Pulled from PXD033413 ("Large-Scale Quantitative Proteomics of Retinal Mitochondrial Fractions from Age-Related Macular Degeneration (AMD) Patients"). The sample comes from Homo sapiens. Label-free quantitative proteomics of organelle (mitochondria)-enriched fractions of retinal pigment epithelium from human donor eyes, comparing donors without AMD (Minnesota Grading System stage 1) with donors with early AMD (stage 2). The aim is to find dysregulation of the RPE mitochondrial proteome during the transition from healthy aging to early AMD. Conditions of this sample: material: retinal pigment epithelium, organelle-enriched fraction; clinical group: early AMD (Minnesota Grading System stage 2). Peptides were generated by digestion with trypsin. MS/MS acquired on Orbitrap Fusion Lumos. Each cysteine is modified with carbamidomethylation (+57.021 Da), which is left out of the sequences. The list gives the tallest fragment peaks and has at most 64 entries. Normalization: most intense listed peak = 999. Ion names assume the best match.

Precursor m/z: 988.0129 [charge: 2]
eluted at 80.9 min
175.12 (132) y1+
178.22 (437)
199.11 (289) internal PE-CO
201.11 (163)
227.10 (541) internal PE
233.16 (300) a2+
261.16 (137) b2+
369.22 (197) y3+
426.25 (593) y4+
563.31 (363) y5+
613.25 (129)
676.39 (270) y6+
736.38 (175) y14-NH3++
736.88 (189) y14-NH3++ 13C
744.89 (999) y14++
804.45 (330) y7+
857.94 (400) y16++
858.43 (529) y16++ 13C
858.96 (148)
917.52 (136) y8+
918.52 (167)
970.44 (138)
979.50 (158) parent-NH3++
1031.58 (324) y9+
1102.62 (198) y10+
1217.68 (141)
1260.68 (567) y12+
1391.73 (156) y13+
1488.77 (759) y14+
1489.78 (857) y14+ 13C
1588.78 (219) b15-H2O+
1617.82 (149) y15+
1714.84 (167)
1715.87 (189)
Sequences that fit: {"FLPEPMGTANIQLHGPPR": 0.99}
Chemical formula: C89H139N25O24S | Calculated mass: 1974.0146 Da | Error: -1.7 ppm | Backbone bonds with an ion: 14 of 17 | Protein's organism: Homo sapiens | Precursor neutral mass: 1974.011 Da | Peptide ends: one end was not made by the enzyme